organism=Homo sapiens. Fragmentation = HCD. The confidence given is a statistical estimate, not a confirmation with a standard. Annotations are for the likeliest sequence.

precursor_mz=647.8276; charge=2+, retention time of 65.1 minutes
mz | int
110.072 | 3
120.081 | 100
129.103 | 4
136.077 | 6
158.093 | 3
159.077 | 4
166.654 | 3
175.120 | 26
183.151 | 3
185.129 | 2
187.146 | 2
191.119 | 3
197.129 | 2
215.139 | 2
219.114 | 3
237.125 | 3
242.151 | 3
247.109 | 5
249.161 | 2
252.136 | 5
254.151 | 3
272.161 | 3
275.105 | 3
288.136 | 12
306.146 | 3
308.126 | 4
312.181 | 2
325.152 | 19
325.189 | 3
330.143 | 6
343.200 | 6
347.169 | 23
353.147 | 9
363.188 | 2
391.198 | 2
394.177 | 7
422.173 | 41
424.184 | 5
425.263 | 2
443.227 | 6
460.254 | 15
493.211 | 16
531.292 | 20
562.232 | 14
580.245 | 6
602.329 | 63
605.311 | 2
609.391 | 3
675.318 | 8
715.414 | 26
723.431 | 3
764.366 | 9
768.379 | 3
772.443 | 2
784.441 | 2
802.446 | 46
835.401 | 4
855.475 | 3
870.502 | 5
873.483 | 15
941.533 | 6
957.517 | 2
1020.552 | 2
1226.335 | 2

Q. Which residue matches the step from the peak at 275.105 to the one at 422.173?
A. The gap is 147.068, which matches phenylalanine (F), residue mass 147.068.

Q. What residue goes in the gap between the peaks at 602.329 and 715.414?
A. gap=113.085; residue=leucine or isoleucine (L/I); residue mass=113.084

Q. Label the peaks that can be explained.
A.
mz,ion
120.081,Imm-F
136.077,Imm-Y
158.093,y1-NH3+
159.077,internal-AS
175.120,y1+
185.129,internal-IA
191.119,internal-FA-CO
219.114,internal-FA
242.151,internal-AIG
247.109,a2+
254.151,internal-ASI-H2O
272.161,internal-ASI
275.105,b2+
288.136,internal-FAS-H2O
306.146,internal-FAS
330.143,y3-NH3+
343.200,internal-ASIA
347.169,y3+
394.177,a3+
422.173,b3+
443.227,y4-NH3+
460.254,y4+
493.211,b4+
531.292,y5+
562.232,b5-H2O+
580.245,b5+
602.329,y6+
675.318,b6-H2O+
715.414,y7+
764.366,b7+
784.441,y8-H2O+
802.446,y8+
835.401,b8+
855.475,y9-H2O+
873.483,y9+
1020.552,y10+

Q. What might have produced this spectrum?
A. [Gln->pyro-Glu]-QYFASIAAIGDR
Match confidence: 0.99

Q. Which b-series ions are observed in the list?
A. b2, b3, b4, b5, b7 and b8.

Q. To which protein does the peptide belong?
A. Myosin-6 (MYH6, P13533), residues 193 to 204.